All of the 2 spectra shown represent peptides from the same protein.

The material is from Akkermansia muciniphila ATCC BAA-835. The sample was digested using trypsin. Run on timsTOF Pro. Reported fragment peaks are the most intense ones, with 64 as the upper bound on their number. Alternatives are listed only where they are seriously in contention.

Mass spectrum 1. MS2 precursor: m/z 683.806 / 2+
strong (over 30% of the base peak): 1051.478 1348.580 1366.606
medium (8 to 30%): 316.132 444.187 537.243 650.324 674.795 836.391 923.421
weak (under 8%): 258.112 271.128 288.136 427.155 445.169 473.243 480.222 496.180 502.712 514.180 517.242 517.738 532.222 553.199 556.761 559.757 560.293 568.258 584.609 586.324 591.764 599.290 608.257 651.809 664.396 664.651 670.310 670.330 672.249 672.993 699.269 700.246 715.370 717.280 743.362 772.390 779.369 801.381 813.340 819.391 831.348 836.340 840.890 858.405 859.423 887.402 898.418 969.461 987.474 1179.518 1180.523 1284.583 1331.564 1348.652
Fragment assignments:
480.222 → y(4)
537.243 → y(5)
650.324 → y(6)
779.369 → y(7)
836.391 → y(8)
923.421 → y(9)
1051.478 → y(10)
1180.523 → y(11)
316.132 → b(2)
444.187 → b(3)
717.280 → b(6)
473.243 → y(5)-CH4SO
715.370 → y(7)-CH4SO
772.390 → y(8)-CH4SO
859.423 → y(9)-CH4SO
517.242 → y(10)-H2O++
427.155 → b(3)-NH3
699.269 → b(6)-H2O
813.340 → b(7)-NH3
288.136 → a(2)
651.809 → precursor-CH4SO++
674.795 → precursor-H2O++
1366.606 → precursor
Ranking:
1) WEQSGELGGM[Oxidation]TR (confidence 99%)

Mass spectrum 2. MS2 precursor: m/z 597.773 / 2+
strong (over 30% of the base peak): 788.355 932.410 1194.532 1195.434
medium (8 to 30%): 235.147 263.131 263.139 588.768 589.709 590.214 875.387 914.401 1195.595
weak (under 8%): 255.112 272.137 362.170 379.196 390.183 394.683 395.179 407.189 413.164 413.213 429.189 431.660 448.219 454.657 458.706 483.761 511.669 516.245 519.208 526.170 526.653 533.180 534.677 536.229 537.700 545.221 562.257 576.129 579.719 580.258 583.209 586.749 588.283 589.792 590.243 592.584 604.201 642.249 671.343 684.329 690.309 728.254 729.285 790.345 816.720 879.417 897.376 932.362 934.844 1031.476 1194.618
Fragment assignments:
448.219 → y(3)
562.257 → y(4)
788.355 → y(6)
394.683 → y(6)++
875.387 → y(7)
932.410 → y(8)
1031.476 → y(9)
516.245 → y(9)++
263.139 → b(2)
407.189 → b(4)
429.189 → y(7)-H2O++
914.401 → y(8)-H2O
235.147 → a(2)
379.196 → a(4)
588.768 → precursor-H2O++
1194.532 → precursor
642.249 → int PENWD
Ranking:
1) YVGSPENWDK (confidence 99%)

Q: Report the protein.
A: Threonine--tRNA ligase (thrS, B2UMJ4).

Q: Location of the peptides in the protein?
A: WEQSGELGGMTR (350-361), YVGSPENWDK (416-425).

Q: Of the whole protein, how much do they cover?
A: A total of 22 of 630 residues (3%).